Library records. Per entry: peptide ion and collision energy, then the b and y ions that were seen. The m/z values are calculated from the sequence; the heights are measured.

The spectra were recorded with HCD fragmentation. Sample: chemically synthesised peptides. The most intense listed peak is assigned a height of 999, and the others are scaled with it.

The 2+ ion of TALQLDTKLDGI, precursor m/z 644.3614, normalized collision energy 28
132.102 107 [y1]; 173.092 999 [b2]; 189.123 245 [y2]; 286.176 504 [b3]; 304.150 93 [y3]; 381.206 5 [y7^2+]; 414.235 409 [b4]; 417.234 40 [y4];
436.248 16 [b8^2+]; 437.748 7 [y8^2+]; 501.777 153 [y9^2+]; 527.319 179 [b5]; 545.329 144 [y5]; 550.303 121 [b10^2+]; 558.319 340 [y10^2+]; 578.814 36 [b11^2+];
593.838 13 [y11^2+]; 642.346 53 [b6]; 646.377 329 [y6]; 743.393 135 [b7]; 761.404 677 [y7]; 871.488 46 [b8]; 874.488 994 [y8]; 984.572 177 [b9];
1002.547 359 [y9]; 1099.599 116 [b10]; 1115.631 160 [y10]; 1156.621 54 [b11]; 1186.668 16 [y11]

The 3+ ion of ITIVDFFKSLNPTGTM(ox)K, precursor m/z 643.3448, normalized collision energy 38
147.113 112 [y1]; 215.139 999 [b2]; 294.148 209 [y2]; 325.663 48 [y6^2+]; 328.223 35 [b3]; 395.196 99 [y3]; 439.226 16 [y8^2+]; 452.217 207 [y4];
546.790 91 [y10^2+]; 553.265 101 [y5]; 620.324 60 [y11^2+]; 650.318 639 [y6]; 693.858 39 [y12^2+]; 751.371 57 [y13^2+]; 764.361 208 [y7]; 800.906 57 [y14^2+];
857.448 17 [y15^2+]; 877.445 88 [y8]; 964.477 306 [y9]; 1051.582 19 [b9]; 1092.572 153 [y10]; 1239.640 51 [y11]

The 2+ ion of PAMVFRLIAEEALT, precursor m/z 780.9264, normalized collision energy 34
120.066 195 [y1]; 169.097 919 [b2]; 233.150 445 [y2]; 300.138 520 [b3]; 304.187 34 [y3]; 399.206 202 [b4]; 408.233 215 [b7^2+]; 464.775 292 [b8^2+];
500.294 271 [b9^2+]; 546.274 46 [b5]; 564.815 632 [b10^2+]; 629.337 886 [b11^2+]; 664.855 250 [b12^2+]; 702.376 208 [b6]; 815.460 313 [b7]; 859.477 193 [y8];
928.544 699 [b8]; 999.581 419 [b9]; 1015.578 64 [y9]; 1128.623 571 [b10]; 1162.647 181 [y10]; 1257.666 971 [b11]; 1261.715 87 [y11]; 1328.703 999 [b12];
1392.755 123 [y12]; 1441.787 50 [b13]; 1463.793 84 [y13]

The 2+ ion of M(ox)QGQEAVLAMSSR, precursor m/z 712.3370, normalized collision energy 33
175.119 694 [y1]; 262.151 288 [y2]; 276.101 583 [b2]; 333.123 192 [b3]; 349.183 200 [y3]; 461.181 102 [b4]; 480.223 254 [y4]; 551.261 559 [y5];
590.224 78 [b5]; 664.345 836 [y6]; 763.413 507 [y7]; 834.450 812 [y8]; 963.493 618 [y9]; 1091.551 254 [y10]; 1148.573 999 [y11]; 1276.631 112 [y12]

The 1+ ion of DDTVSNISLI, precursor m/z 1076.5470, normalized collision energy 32
132.102 16 [y1]; 231.061 132 [b2]; 245.186 70 [y2]; 332.109 999 [b3]; 332.218 50 [y3]; 431.177 532 [b4]; 445.302 26 [y4]; 518.209 264 [b5];
632.252 184 [b6]; 745.336 674 [b7]; 832.368 70 [b8]; 945.452 16 [b9]

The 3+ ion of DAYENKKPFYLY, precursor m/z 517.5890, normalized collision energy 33
182.081 999 [y1]; 187.071 230 [b2]; 295.165 108 [y2]; 350.135 138 [b3]; 479.177 42 [b4]; 536.795 18 [y8^2+]; 547.269 12 [b9^2+]; 601.316 21 [y9^2+];
628.801 31 [b10^2+]; 682.848 94 [y10^2+]; 685.343 16 [b11^2+]; 702.350 21 [y5]; 721.315 13 [b6]; 830.445 25 [y6]; 849.410 35 [b7]; 1093.531 15 [b9]